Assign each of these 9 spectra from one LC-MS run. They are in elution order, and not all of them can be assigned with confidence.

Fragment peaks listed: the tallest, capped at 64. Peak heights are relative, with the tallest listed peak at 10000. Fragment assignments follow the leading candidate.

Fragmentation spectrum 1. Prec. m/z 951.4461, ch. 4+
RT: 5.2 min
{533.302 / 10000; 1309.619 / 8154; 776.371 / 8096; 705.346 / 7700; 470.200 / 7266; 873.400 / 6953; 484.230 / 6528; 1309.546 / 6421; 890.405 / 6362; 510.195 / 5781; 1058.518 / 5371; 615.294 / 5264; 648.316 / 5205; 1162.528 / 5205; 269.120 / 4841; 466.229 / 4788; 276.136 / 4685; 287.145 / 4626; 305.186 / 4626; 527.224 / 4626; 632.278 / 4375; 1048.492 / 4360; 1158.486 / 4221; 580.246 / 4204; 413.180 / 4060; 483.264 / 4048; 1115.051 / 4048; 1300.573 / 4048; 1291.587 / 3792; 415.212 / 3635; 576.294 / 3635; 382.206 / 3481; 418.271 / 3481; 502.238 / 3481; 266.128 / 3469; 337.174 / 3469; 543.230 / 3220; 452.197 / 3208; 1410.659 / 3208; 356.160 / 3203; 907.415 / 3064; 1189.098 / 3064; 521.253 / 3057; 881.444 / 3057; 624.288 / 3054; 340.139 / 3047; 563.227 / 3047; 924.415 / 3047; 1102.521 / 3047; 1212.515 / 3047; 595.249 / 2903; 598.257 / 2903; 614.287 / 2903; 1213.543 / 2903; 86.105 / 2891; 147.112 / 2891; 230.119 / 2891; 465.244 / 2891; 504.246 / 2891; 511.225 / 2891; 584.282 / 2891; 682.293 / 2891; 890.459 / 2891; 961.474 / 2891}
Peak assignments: 147.11 y1 +K, 305.19 y3 +SA, 418.27 y4 +L, 533.30 y5 +D, 648.32 y6 +N[Deamidated], 705.35 y7 +G, 776.37 y8 +A, 890.41 y9 +N, 961.47 y10 +A, 1048.49 y11 +S, 1162.53 y12 +N, 1309.62 y13 +F, 873.40 b9, 1300.57 b15, 1291.59 y13-H2O, 269.12 b3-H2O, 382.21 b4-H2O, 483.26 b5-H2O, 614.29 b6-H2O, 1212.52 b14-NH3, 1410.66 b17-H2O, 276.14 internal GAF, 413.18 internal PSGNG, 470.20 internal PSGNGG
Proposed peptide: QASITMGPSGNGGAAGAFLDAALAQHVFNSANAGN[Deamidated]DLSAK
ID confidence: good
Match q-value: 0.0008; Order not shown by the fragments: Q1-S9, G10-A15, G16-V27, S38-A39

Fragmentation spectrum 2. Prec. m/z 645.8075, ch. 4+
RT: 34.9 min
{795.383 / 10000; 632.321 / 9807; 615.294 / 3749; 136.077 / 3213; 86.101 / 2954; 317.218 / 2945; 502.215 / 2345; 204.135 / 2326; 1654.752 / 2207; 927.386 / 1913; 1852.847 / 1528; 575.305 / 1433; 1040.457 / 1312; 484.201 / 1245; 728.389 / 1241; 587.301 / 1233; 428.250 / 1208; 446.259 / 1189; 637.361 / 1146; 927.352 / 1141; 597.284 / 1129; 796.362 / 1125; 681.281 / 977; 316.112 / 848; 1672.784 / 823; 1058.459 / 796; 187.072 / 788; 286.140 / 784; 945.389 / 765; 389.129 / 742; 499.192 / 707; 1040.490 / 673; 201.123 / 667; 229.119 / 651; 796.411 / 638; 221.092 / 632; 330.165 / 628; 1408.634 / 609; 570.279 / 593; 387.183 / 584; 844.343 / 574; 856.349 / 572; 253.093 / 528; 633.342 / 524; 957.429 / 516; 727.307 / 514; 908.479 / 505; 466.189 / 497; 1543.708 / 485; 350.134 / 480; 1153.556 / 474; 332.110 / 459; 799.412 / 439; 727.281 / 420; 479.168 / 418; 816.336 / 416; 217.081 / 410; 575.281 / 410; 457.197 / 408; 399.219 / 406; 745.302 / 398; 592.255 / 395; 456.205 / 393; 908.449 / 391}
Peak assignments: no assignments
Proposed peptide: not identified

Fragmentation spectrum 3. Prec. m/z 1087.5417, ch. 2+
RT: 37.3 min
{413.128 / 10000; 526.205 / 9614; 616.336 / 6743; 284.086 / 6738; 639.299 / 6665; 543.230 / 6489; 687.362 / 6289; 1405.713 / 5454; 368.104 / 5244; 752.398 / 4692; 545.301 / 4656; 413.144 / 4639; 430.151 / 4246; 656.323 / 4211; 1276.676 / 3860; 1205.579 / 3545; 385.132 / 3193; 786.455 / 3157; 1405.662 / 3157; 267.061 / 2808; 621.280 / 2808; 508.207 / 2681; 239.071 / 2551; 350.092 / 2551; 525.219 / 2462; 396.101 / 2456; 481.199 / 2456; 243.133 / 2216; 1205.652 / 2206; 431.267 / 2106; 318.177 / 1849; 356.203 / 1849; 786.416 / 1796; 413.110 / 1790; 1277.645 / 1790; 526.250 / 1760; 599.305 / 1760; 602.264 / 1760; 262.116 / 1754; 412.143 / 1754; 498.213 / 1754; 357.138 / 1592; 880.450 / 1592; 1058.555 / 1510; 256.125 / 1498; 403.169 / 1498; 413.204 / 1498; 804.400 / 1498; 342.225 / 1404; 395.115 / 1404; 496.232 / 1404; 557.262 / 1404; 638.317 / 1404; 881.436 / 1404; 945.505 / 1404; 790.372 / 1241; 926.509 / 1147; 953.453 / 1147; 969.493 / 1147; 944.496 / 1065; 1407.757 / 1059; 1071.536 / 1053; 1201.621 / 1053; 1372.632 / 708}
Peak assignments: 318.18 y3 +GNK, 431.27 y4 +I, 545.30 y5 +N, 616.34 y6 +A, 786.46 y8 +VA, 1058.56 y11 +NSA, 1276.68 y13 +AF, 1405.71 y14 +E, 430.15 b3 +QD[Carbamidomethyl]E, 543.23 b4 +L, 656.32 b5 +L, 969.49 b8 +LEA, 599.31 y6-NH3, 926.51 y10-H2O, 284.09 b2-NH3, 412.14 b3-H2O, 413.13 b3-NH3, 526.21 b4-NH3, 638.32 b5-H2O, 639.30 b5-NH3, 880.45 b7-H2O, 881.44 b7-NH3, 243.13 internal EL, 262.12 internal FN
Proposed peptide: QD[Carbamidomethyl]ELLLEAFNSAVAANIGNK
ID confidence: tentative
Next best: QDE[Carbamidomethyl]LLLEAFNSAVAANIGNK (speculative); [Carbamidomethyl]-QDELLLEAFNSAVAANIGNK (speculative)

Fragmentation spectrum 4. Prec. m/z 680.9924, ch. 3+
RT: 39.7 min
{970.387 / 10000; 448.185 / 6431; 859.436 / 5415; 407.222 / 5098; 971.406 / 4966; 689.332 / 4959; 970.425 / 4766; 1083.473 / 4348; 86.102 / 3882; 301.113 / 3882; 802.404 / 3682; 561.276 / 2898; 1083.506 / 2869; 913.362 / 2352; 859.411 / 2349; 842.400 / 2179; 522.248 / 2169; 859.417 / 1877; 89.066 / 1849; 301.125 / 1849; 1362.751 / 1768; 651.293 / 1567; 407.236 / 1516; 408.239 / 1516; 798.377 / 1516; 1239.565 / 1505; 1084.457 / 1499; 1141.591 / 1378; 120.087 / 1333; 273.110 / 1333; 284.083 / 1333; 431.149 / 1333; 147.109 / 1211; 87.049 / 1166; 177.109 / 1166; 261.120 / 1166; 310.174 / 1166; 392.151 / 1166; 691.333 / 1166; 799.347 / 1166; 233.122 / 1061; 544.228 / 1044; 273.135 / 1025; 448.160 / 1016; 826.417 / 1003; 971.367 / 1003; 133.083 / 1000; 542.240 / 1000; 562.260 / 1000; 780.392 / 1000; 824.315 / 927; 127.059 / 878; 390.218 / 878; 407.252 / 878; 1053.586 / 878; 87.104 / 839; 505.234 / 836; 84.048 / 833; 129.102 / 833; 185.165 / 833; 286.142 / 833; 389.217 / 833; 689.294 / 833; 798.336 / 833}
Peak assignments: 310.17 y2 +YK, 407.24 y3 +P, 522.25 y4 +D, 651.29 y5 +E, 798.38 y6 +F, 970.43 y8 +GD, 1083.51 y9 +L, 1239.57 y11 +GV, 301.11 b2 +[Carbamidomethyl]-NE, 448.19 b3 +F, 561.28 b4 +L, 689.33 b5 +Q, 802.40 b6 +L, 859.44 b7 +G, 129.10 y1-H2O, 389.22 y3-H2O, 505.23 y4-NH3, 284.08 b2-NH3, 431.15 b3-NH3, 842.40 b7-NH3, 1053.59 b9-H2O, 286.14 internal LGD
Proposed peptide: [Carbamidomethyl]-NEFLQLGVLGDFEDPYK
ID confidence: fair

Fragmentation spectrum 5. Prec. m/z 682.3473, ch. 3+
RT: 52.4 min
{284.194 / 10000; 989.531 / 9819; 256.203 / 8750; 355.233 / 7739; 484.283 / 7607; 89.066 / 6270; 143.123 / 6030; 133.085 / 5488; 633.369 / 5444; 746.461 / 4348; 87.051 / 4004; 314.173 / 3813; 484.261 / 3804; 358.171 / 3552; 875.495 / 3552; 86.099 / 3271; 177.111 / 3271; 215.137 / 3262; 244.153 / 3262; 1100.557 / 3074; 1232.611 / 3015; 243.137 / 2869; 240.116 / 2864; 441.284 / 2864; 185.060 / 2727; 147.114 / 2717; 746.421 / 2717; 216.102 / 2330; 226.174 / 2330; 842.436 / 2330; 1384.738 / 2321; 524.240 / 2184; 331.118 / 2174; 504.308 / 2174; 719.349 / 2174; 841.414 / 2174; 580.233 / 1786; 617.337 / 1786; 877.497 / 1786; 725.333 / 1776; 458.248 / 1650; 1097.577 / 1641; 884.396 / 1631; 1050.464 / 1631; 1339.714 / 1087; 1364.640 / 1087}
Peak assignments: 147.11 y1 +K, 633.37 y5, 746.46 y6 +I, 875.50 y7 +E, 989.53 y8 +N, 284.19 b2 +[Carbamidomethyl]-IL, 355.23 b3 +A, 484.28 b4 +E, 841.41 b7 +IED, 244.15 y4-NH3²⁺, 1100.56 y9-NH3, 256.20 a2, 243.14 internal EI, 314.17 internal LAE, 86.10 Imm-L/I
Proposed peptide: [Carbamidomethyl]-ILAEIEDSQNEIEMLLK
ID confidence: fair

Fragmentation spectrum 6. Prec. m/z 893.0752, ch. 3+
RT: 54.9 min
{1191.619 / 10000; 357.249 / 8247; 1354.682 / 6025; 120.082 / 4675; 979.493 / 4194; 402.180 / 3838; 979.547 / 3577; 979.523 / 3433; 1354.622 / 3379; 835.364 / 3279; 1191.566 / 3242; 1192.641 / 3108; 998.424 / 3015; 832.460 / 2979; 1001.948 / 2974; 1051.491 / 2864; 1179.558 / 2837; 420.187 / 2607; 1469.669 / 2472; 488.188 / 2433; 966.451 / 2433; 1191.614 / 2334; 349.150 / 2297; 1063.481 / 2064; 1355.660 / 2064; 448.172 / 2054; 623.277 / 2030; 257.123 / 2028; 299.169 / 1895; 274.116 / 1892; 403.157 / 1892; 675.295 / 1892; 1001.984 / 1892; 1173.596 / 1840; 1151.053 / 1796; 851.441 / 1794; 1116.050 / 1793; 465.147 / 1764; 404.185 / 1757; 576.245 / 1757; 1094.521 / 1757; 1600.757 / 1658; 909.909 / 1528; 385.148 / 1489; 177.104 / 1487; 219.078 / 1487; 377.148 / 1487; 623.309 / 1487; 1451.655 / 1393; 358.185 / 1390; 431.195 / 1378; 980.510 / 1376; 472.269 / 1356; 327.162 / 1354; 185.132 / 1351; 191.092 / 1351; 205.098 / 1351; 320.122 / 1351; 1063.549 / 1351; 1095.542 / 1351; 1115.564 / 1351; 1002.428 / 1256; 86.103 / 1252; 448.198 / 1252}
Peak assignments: 357.25 y3 +PLK, 472.27 y4 +D, 832.46 y7 +GFR, 979.55 y8 +F, 1191.61 y10 +PD, 1354.68 y11 +Y, 1600.76 y13 +MD, 909.91 y15²⁺ +SM, 966.45 y16²⁺ +L, 1001.98 y17²⁺ +A, 1051.49 y18²⁺ +V, 1151.05 y20²⁺ +AQ, 1179.56 y21²⁺ +G, 320.12 b3 +N[Deamidated]GF, 377.15 b4 +G, 576.25 b6 +AQ, 1173.60 y10-H2O, 349.15 a4, 257.12 internal GAQ, 299.17 internal AQV, 465.15 internal SMMD, 120.08 Imm-F
Proposed peptide: N[Deamidated]GFGAQVALSMMDYPDFGFRDPLK
ID confidence: good
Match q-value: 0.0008; Protein's organism: Helicobacter pylori; Order not shown by the fragments: N1-F3, A5-Q6, S10-M11, M12-D13, P15-D16, G18-R20, P22-K24

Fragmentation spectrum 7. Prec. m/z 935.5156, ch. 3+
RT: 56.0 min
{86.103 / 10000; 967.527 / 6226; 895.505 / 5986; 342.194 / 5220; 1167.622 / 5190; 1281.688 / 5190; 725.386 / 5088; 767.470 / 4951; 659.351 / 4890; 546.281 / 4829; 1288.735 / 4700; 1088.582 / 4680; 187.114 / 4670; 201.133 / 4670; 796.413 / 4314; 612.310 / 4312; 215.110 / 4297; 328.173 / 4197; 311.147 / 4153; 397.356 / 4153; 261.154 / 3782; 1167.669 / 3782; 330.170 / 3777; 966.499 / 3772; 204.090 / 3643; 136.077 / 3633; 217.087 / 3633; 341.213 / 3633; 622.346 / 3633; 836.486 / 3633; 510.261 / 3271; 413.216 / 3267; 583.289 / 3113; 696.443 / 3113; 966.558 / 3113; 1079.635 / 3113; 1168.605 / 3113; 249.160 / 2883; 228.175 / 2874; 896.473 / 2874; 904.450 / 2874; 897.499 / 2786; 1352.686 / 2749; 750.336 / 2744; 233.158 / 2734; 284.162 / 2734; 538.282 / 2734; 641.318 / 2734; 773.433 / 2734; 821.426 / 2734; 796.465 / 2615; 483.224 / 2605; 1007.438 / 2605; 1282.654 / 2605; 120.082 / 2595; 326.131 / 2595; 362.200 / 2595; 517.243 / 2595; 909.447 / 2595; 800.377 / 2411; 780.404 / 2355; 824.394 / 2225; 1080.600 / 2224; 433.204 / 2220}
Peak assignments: 612.31 y5, 895.51 y8 +VAI, 966.56 y9 +A, 1079.64 y10 +I, 897.50 y25³⁺
Proposed peptide: LLN[Deamidated]ITSEIKPLDISDAIAVAITHAQR with an M+1 precursor
ID confidence: tentative
Next best: LLNITSEIKPLDISDAIAVAITHAQR with an M+2 precursor (speculative)

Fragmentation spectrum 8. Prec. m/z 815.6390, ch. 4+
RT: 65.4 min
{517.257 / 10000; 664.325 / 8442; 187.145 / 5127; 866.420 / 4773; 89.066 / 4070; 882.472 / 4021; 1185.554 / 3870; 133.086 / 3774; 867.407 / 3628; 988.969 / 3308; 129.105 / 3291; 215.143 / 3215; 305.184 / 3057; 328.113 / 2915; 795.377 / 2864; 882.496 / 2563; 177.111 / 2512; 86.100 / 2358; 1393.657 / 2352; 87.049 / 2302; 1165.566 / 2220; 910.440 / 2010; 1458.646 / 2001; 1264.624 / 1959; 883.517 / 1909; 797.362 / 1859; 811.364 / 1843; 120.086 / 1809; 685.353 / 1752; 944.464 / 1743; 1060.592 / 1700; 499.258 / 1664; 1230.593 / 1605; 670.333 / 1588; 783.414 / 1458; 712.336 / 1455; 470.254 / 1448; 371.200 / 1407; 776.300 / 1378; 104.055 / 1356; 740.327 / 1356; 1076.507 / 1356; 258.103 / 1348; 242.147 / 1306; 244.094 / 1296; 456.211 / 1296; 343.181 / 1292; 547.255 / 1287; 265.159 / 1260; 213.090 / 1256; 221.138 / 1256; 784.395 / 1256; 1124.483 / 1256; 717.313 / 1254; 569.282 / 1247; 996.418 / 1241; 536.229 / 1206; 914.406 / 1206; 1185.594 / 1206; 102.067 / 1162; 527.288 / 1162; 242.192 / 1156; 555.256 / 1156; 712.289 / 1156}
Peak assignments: 305.18 y3 +GTK, 517.26 y5 +PD, 664.33 y6 +F, 795.38 y7 +M, 866.42 y8 +A, 1165.57 y11 +GIE, 1264.62 y12 +V, 1393.66 y13 +E, 988.97 y18²⁺, 1076.51 b20²⁺, 499.26 y5-H2O, 187.15 a2, 104.06 Imm-M
Proposed peptide: TLLKPNDVMDGVAS[Formyl]M[Oxidation]IHEVGIEAMFPDGTK
ID confidence: speculative
Next best: TLLKPNDVM[Oxidation]DGVAS[Formyl]MIHEVGIEAMFPDGTK (speculative); TLLK[Formyl]PNDVMDGVASM[Oxidation]IHEVGIEAMFPDGTK (speculative)

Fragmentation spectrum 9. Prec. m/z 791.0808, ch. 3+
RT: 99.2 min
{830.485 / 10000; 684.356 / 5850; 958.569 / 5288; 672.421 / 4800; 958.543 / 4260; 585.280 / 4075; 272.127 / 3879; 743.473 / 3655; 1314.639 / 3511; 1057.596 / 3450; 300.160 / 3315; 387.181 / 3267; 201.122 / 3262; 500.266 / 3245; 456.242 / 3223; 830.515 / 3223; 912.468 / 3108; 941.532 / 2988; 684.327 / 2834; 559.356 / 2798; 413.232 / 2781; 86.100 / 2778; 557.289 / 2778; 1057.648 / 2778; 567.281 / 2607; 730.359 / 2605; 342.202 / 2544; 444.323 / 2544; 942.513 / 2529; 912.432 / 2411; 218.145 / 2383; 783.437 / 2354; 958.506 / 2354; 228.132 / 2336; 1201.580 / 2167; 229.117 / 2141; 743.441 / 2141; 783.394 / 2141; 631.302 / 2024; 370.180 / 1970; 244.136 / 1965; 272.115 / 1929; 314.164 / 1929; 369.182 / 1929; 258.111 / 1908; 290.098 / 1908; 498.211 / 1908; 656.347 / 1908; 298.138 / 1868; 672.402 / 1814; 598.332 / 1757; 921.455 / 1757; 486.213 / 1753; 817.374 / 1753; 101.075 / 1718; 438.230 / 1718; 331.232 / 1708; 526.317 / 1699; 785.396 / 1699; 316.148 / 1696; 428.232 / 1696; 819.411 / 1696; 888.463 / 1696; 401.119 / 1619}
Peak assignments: 331.23 y3 +IAK, 444.32 y4 +L, 559.36 y5 +D, 672.42 y6 +I, 743.47 y7 +A, 830.49 y8 +S, 958.57 y9 +Q, 958.51 y18²⁺, 272.13 b3 +N[Deamidated]GV, 456.24 b5 +LA, 585.28 b6 +E, 684.36 b7 +V, 783.44 b8 +V, 912.47 b9 +E, 1201.58 b12 +SSD, 1314.64 b13 +L, 201.12 y2-NH3, 941.53 y9-NH3, 438.23 b5-H2O, 567.28 b6-H2O, 557.29 a6, 229.12 internal EV, 290.10 internal SSD, 298.14 internal VES-H2O, 316.15 internal VES, 342.20 internal IDL
Proposed peptide: N[Deamidated]GVLAEVVESSDLVQSAIDLIAK
ID confidence: firm
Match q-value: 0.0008; Order not shown by the fragments: N1-V3, L4-A5, S10-D12, I21-K23

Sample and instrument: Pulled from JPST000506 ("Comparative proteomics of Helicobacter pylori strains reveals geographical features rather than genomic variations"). Experimental condition: organism: Helicobacter pylori. The digestion used trypsin.